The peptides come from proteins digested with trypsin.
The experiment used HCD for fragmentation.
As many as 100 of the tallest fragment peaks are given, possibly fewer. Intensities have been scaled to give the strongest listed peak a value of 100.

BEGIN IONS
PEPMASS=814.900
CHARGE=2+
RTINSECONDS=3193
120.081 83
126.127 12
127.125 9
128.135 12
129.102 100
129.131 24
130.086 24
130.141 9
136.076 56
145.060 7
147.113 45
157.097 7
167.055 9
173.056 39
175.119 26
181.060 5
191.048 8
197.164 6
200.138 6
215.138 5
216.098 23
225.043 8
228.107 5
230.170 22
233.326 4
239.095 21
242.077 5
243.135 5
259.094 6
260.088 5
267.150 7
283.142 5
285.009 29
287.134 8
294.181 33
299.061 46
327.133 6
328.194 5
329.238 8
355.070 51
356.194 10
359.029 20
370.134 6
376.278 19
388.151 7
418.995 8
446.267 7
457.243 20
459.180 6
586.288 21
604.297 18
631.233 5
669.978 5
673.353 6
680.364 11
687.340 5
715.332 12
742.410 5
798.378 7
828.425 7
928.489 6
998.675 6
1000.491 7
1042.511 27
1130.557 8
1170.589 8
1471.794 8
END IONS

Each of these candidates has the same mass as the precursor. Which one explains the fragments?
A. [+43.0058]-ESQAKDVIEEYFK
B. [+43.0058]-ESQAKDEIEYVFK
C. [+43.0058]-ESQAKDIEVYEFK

A ([+43.0058]-ESQAKDVIEEYFK).

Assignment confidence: fairly high, 90%
Peaks accounted for: 129.102 -> y1-H2O, 120.081 -> imm(F), 136.076 -> imm(Y), 147.113 -> y1, 173.056 -> b1, 294.181 -> y2, 1042.511 -> y8, 130.086 -> y1-NH3, 586.288 -> y4, 457.243 -> y3, 715.332 -> y5, 287.134 -> internal SQA, 828.425 -> y6, 145.060 -> a1, 388.151 -> b3, 459.180 -> b4, 370.134 -> b3-H2O, 242.077 -> b2-H2O, 260.088 -> b2